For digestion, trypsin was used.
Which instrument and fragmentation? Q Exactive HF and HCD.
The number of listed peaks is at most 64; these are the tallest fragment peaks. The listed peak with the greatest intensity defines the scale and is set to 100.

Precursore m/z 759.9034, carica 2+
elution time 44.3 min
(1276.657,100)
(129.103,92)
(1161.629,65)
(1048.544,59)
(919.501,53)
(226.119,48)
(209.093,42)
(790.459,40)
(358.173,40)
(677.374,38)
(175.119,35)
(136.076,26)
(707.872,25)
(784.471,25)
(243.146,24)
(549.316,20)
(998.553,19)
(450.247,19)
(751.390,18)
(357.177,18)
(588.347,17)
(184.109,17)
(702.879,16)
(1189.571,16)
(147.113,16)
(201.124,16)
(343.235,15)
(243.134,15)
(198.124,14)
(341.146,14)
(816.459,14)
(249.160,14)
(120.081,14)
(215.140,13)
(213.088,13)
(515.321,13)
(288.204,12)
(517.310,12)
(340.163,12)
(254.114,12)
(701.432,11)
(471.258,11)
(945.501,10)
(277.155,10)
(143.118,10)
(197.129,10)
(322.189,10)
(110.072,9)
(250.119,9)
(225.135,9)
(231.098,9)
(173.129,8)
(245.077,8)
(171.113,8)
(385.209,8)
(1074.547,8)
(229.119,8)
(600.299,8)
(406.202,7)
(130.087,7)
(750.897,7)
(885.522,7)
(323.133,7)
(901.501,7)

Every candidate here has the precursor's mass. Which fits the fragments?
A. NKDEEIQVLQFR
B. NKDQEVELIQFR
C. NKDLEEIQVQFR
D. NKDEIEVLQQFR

Select C (NKDLEEIQVQFR). Matched b and y fragment ions: 9 for A, 8 for B, 15 for C and 12 for D.

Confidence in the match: very strong, 99%
Peaks accounted for: 175.119 -> y1 | 322.189 -> y2 | 450.247 -> y3 | 549.316 -> y4 | 677.374 -> y5 | 790.459 -> y6 | 919.501 -> y7 | 1048.544 -> y8 | 1161.629 -> y9 | 1276.657 -> y10 | 702.879 -> y11++ | 243.146 -> b2 | 358.173 -> b3 | 471.258 -> b4 | 600.299 -> b5 | 225.135 -> b2-H2O | 226.119 -> b2-NH3 | 340.163 -> b3-H2O | 341.146 -> b3-NH3 | 750.897 -> p-H2O++ | 751.390 -> p-NH3++ | 201.124 -> internal-DL-CO | 215.140 -> internal-LE-CO | 229.119 -> internal-DL | 243.134 -> internal-LE | 120.081 -> imm F